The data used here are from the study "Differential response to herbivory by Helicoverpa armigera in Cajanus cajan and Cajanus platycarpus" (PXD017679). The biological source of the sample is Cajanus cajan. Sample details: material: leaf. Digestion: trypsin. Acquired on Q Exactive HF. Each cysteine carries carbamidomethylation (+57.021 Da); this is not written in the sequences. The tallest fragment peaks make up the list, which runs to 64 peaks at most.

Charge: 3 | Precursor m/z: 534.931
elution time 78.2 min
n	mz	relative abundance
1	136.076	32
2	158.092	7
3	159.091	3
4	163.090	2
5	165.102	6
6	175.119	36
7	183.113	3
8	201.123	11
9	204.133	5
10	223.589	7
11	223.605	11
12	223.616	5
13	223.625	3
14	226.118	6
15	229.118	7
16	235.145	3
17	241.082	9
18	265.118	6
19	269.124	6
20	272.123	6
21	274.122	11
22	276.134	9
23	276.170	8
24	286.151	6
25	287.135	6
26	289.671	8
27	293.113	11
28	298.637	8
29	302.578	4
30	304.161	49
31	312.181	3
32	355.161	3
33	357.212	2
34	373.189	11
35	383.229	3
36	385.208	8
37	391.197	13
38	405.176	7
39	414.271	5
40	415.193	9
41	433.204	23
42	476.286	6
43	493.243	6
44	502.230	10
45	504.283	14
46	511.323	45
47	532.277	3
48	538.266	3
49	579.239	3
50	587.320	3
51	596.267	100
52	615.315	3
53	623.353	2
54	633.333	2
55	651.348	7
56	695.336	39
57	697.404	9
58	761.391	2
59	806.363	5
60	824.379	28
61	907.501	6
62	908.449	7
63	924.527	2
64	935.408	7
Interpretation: FKDIFQEVYEER
Reliability: high, 99%
Chemical formula: C74H107N17O23 | Theoretical neutral mass: 1601.7726 Da | Intensity explained: 69% | Cleavages seen: 10 of 11 | Species: Cajanus cajan | Precursor neutral mass: 1601.771 Da | Residues the ladder does not order: F1-K2
Peak identities:
136.076 → immonium Y
158.092 → y1-NH3
175.119 → y1
201.123 → int(DI-CO)
229.118 → int(DI)
265.118 → int(YE-CO)
276.134 → int(FQ)
276.170 → b2
286.151 → y2-H2O
287.135 → y2-NH3
293.113 → int(YE)
298.637 → y4 2+
304.161 → y2
357.212 → int(KDI)
373.189 → b3-H2O
391.197 → b3
405.176 → int(FQE)
415.193 → y3-H2O
433.204 → y3
476.286 → a4
504.283 → b4
579.239 → y4-NH3
596.267 → y4
623.353 → a5
633.333 → b5-H2O
651.348 → b5
695.336 → y5
761.391 → b6-H2O
806.363 → y6-H2O
824.379 → y6
908.449 → b7
935.408 → y7-NH3